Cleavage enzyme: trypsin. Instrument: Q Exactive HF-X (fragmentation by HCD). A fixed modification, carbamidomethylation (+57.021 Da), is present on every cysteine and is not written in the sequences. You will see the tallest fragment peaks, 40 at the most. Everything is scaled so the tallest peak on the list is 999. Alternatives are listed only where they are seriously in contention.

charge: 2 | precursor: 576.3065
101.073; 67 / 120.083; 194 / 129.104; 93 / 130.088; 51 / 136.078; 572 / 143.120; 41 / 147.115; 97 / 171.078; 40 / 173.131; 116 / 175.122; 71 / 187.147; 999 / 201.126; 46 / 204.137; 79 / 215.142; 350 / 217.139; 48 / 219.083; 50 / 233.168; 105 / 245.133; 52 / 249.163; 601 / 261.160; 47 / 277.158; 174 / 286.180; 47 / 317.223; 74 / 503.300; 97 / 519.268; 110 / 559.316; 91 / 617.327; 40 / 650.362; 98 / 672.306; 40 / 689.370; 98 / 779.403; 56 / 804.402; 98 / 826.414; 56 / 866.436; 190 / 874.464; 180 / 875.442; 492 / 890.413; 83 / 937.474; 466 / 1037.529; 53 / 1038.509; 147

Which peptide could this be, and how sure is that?
TLASEFEQVK (0.99)

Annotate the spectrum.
[(147.115, "y1+"), (650.362, "y5+"), (779.403, "y6+"), (866.436, "y7+"), (937.474, "y8+"), (215.142, "b2+"), (286.180, "b3+"), (129.104, "y1-H2O+"), (130.088, "y1-NH3+"), (187.147, "a2+"), (101.073, "Q immonium"), (120.083, "F immonium")]
Likely interfering peptide: IYADGEWLGK (2+), giving y2+ 204.137, b2+ 277.158, y3+ 317.223, y6+ 689.370, y7+ 804.402, y8+ 875.442, y9+ 1038.509